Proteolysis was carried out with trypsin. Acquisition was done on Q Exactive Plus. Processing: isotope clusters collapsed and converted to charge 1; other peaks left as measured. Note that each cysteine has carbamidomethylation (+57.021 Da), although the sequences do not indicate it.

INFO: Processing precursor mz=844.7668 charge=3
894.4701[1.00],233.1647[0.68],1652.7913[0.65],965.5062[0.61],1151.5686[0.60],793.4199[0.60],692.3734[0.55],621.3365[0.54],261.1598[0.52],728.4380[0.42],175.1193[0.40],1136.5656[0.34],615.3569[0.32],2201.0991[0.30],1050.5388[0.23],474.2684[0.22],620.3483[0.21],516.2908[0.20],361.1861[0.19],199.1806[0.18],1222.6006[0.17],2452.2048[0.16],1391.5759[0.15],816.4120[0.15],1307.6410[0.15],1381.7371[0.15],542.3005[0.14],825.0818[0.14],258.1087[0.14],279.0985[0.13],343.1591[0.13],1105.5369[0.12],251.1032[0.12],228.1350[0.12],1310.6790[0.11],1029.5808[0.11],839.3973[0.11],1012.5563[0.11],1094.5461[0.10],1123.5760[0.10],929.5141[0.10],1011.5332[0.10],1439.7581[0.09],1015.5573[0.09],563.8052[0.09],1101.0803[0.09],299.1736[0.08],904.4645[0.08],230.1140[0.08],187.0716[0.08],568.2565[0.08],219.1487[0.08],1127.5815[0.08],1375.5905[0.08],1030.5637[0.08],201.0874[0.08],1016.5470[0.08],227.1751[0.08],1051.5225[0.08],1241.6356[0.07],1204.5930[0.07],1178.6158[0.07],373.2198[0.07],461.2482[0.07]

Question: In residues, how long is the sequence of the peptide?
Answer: Its length is 24 residues.

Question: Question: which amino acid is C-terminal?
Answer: R, that is, arginine.

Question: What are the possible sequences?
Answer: FLANLLAHPDFAAGEATTAFIGER, 99%

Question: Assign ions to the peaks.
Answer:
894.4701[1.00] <y8>,233.1647[0.68] <a2>,1652.7913[0.65] <y16>,965.5062[0.61] <y9>,1151.5686[0.60] <y11>,793.4199[0.60] <y7>,692.3734[0.55] <y6>,621.3365[0.54] <y5>,261.1598[0.52] <b2>,728.4380[0.42] <unknown>,175.1193[0.40] <y1>,1136.5656[0.34] <y22(2+)>,615.3569[0.32] <unknown>,2201.0991[0.30] <y21>,1050.5388[0.23] <unknown>,474.2684[0.22] <y4>,620.3483[0.21] <unknown>,516.2908[0.20] <unknown>,361.1861[0.19] <y3>,199.1806[0.18] <int(LL-28)>,1222.6006[0.17] <y12>,2452.2048[0.16] <unknown>,1391.5759[0.15] <unknown>,816.4120[0.15] <unknown>,1307.6410[0.15] <unknown>,1381.7371[0.15] <b13>,542.3005[0.14] <b5-17>,825.0818[0.14] <unknown>,258.1087[0.14] <int(AGE)>,279.0985[0.13] <unknown>,343.1591[0.13] <unknown>,1105.5369[0.12] <unknown>,251.1032[0.12] <unknown>,228.1350[0.12] <int(NL)>,1310.6790[0.11] <b12>,1029.5808[0.11] <unknown>,839.3973[0.11] <unknown>,1012.5563[0.11] <unknown>,1094.5461[0.10] <y10>,1123.5760[0.10] <unknown>,929.5141[0.10] <unknown>,1011.5332[0.10] <unknown>,1439.7581[0.09] <unknown>,1015.5573[0.09] <unknown>,563.8052[0.09] <unknown>,1101.0803[0.09] <unknown>,299.1736[0.08] <int(LAN)>,904.4645[0.08] <unknown>,230.1140[0.08] <unknown>,187.0716[0.08] <int(GE)>,568.2565[0.08] <unknown>,219.1487[0.08] <unknown>,1127.5815[0.08] <unknown>,1375.5905[0.08] <unknown>,1030.5637[0.08] <unknown>,201.0874[0.08] <int(EA)>,1016.5470[0.08] <unknown>,227.1751[0.08] <int(LL)>,1051.5225[0.08] <unknown>,1241.6356[0.07] <unknown>,1204.5930[0.07] <y12-18>,1178.6158[0.07] <unknown>,373.2198[0.07] <unknown>,461.2482[0.07] <unknown>

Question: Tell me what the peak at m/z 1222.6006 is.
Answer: The signal at m/z 1222.6006 corresponds to y12, namely the last 12 residues (AGEATTAFIGER), charge 1+.

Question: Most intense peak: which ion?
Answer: The signal at m/z 894.4701 corresponds to y8, namely the last 8 residues (TTAFIGER), charge 1+.